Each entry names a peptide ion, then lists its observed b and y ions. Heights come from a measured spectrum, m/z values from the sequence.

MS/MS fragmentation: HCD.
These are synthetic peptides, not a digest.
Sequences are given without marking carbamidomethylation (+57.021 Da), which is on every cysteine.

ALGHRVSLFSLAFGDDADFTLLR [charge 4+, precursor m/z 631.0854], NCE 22
175.12 7 y1, 185.13 4 b2, 288.20 15 y2
325.21 9 y5++, 401.29 14 y3, 418.24 6 y7++
418.24 6 b12+++, 486.27 8 b14+++, 502.33 44 y4
534.80 7 b10++, 562.96 5 b16+++, 591.34 21 b11++
626.86 100 b12++, 649.40 29 y5, 700.40 33 b13++
707.68 8 b20+++, 728.91 14 b14++, 764.43 50 y6
786.42 13 b15++, 835.47 14 y7, 843.93 41 b16++
844.42 34 y15++, 879.45 10 b17++, 936.97 28 b18++
950.49 7 y8

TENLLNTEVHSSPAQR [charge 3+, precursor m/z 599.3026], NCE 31
175.12 31 y1, 231.10 73 b2, 345.14 49 b3
391.70 23 y7++, 441.23 16 y8++, 458.22 17 b4
471.27 15 y4, 556.28 33 y10++, 558.30 23 y5
613.30 66 y11++, 645.33 45 y6, 663.32 9 b12++
669.84 100 y12++, 726.38 36 y13++, 782.39 52 y7
783.41 91 y14++, 881.46 19 y8, 1111.55 9 y10
1225.59 9 y11

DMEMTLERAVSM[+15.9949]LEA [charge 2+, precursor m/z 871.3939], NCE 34
247.07 67 b2, 332.18 22 y3, 376.12 100 b3
479.22 6 y4, 503.72 14 b8++, 507.16 13 b4
539.24 20 b9++, 608.21 14 b5, 632.29 10 b11++
892.46 9 y8, 1006.43 19 b8, 1021.50 13 y9
1077.47 31 b9, 1134.58 13 y10, 1176.54 87 b10
1235.63 17 y11, 1263.57 18 b11, 1410.61 21 b12
1495.71 8 y13

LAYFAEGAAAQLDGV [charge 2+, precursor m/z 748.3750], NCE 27
118.09 56 y1, 175.11 100 y2, 185.13 84 b2
290.13 40 y3, 348.19 45 b3, 403.22 57 y4
531.28 53 y5, 566.30 26 b5, 602.31 33 y6
673.35 36 y7, 695.34 31 b6, 752.36 27 b7
823.40 71 b8, 894.44 75 b9, 965.47 59 b10
1093.53 34 b11, 1311.62 32 y13

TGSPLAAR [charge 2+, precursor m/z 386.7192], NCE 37
159.08 79 b2, 175.12 63 y1, 246.11 8 b3
246.16 12 y2, 264.17 28 y5++, 317.19 85 y3
430.28 100 y4, 527.33 79 y5, 614.36 16 y6
671.38 14 y7

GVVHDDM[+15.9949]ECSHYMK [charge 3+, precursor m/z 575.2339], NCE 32
147.11 79 y1, 157.10 49 b2, 256.17 9 b3
278.15 40 y2, 289.64 9 y4++, 333.16 6 y5++
385.66 10 b7++, 393.22 19 b4, 413.17 20 y6++
441.22 41 y3, 450.18 9 b8++, 508.25 10 b5
551.21 12 y8++, 578.28 25 y4, 623.28 32 b6
642.24 50 b11++, 665.31 45 y5, 723.77 29 b12++
734.77 100 y11++, 770.31 11 b7, 784.30 36 y12++
825.34 39 y6, 954.38 18 y7, 1146.42 8 b10
1216.44 7 y9, 1331.47 16 y10

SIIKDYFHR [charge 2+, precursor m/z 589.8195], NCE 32
175.12 29 y1, 201.12 58 b2, 312.18 9 y2
314.21 5 b3, 369.17 1 y5++, 433.22 41 y6++
442.30 1 b4, 459.25 11 y3, 489.76 47 y7++
546.30 4 y8++, 557.33 7 b5, 622.31 53 y4
737.34 100 y5, 865.43 91 y6, 867.46 1 b7
978.52 56 y7, 1004.52 3 b8

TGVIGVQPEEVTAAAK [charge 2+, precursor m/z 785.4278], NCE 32
147.11 3 y1, 159.08 12 b2, 218.15 5 y2
258.14 77 b3, 289.19 6 y3, 360.22 8 y4
371.23 8 b4, 409.72 1 y8++, 428.25 17 b5
458.24 3 y9++, 461.27 17 y5, 522.27 1 y10++
527.32 11 b6, 560.34 8 y6, 655.38 4 b7
656.86 3 y13++, 689.38 6 y7, 818.43 4 y8
881.47 1 b9, 915.48 100 y9, 1010.52 1 b10
1043.54 23 y10, 1109.58 1 b11, 1142.61 11 y11
1199.63 45 y12, 1312.71 7 y13

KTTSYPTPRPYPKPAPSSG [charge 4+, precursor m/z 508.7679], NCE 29
163.07 100 y2, 230.15 8 b2, 250.10 5 y3
331.20 3 b3, 339.68 6 b6++, 347.16 19 y4
390.20 5 b7++, 418.23 48 b4, 484.59 27 y14+++
515.25 9 y6, 516.78 5 b9++, 538.95 9 y15+++
538.96 9 b14+++, 562.64 80 b15+++, 565.30 6 b10++
581.29 61 b5, 594.99 8 b16+++, 624.00 49 b17+++
627.34 96 y12++, 635.32 4 y18+++, 643.34 3 y7
646.84 28 b11++, 653.01 16 b18+++, 677.86 18 y13++
695.36 7 b12++, 726.39 83 y14++, 740.39 5 y8
759.41 9 b13++, 779.39 5 b7, 807.92 4 y15++
807.94 4 b14++, 843.45 13 b15++, 851.43 18 y16++

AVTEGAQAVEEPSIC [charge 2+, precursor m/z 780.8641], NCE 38
171.11 12 b2, 179.05 100 y1, 272.16 3 b3
292.13 28 y2, 458.22 3 b5, 476.22 24 y4
529.26 8 b6, 657.32 7 b7, 728.36 7 b8

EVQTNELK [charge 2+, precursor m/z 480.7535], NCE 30
147.11 82 y1, 229.12 10 b2, 260.20 40 y2
357.18 3 b3, 366.70 8 y6++, 389.24 7 y3
458.22 2 b4, 503.28 43 y4, 604.33 100 y5
732.39 73 y6

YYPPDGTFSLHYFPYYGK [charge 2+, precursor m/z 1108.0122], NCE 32
147.11 3 y1, 204.13 11 y2, 327.13 12 b2
367.20 26 y3, 424.19 9 b3, 530.26 6 y4
627.31 58 y5, 711.35 1 y11++, 774.38 17 y6
790.38 3 y13++, 843.39 5 b14++, 847.90 3 y14++
896.42 17 y15++, 937.45 10 y7, 941.40 1 b8
944.95 100 y16++, 1026.48 1 y17++, 1074.50 9 y8
1187.59 2 y9, 1274.62 4 y10, 1278.58 1 b11
1421.69 3 y11, 1441.64 1 b12, 1522.74 4 y12
1579.76 4 y13, 1588.71 3 b13, 1685.76 2 b14
1694.78 2 y14, 1791.84 6 y15, 1888.89 3 y16

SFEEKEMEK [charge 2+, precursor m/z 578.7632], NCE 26
147.11 37 y1, 235.11 45 b2, 364.15 7 b3
407.20 8 y3, 461.71 30 y7++, 535.25 32 y8++
536.24 24 y4, 664.33 18 y5, 750.33 17 b6
793.38 37 y6, 922.42 100 y7, 1010.41 18 b8

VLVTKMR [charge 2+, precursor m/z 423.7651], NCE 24
175.12 3 y1, 213.16 50 b2, 268.15 2 y4++
306.16 4 y2, 312.23 5 b3, 317.69 39 y5++
374.23 43 y6++, 413.28 2 b4, 434.25 9 y3
535.30 51 y4, 541.37 1 b5, 634.37 100 y5
672.41 1 b6, 747.45 10 y6